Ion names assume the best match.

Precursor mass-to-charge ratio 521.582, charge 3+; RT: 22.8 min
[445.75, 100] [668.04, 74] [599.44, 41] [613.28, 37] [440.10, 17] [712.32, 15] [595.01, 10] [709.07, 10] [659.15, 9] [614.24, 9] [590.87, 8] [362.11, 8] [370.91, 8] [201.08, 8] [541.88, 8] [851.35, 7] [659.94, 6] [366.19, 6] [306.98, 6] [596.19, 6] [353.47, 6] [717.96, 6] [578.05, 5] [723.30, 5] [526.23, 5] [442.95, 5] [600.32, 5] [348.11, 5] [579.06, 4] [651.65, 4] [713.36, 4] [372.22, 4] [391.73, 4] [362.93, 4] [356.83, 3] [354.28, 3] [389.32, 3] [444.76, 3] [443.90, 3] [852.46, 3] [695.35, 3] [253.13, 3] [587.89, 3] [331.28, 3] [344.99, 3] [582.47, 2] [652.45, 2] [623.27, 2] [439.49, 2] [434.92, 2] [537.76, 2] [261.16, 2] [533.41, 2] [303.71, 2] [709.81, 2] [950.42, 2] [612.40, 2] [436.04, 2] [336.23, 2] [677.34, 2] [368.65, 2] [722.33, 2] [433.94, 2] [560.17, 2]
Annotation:
y2 261.16
y3 389.32
y4 526.23
y5 613.28
y6 712.32
y6++ 356.83
y9++ 541.88
y10++ 599.44
y11++ 668.04
y11+++ 445.75
b3 366.19
b6 723.30
b6++ 362.11
b7 851.35
b8 950.42
b12++ 709.07
a2 201.08
y11-H2O++ or y11-NH3++ 659.15
y5 13C 614.24
y6 13C 713.36
b7 13C 852.46
Likeliest peptide: DIHDNQQVSHQNK
Probability: 0.99
Other contenders: n/a
PTMs: none
Matched intensity: 68%
Bond coverage: 10 of 12
Protein's organism: Bdellovibrio bacteriovorus
Precursor neutral mass: 1561.724 Da
Stretches of unproven order: D1-I2, N5-Q6

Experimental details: The sample: organism: Bdellovibrio bacteriovorus; material: cells; extract: sucrose gradient top fraction (soluble cytosolic proteins); method: LTQ Orbitrap Velos, CID, 120 min stepped gradient. Proteins were proteolysed with trypsin. Fragmented by CID. The fragment scans are low resolution (about ±0.5 m/z).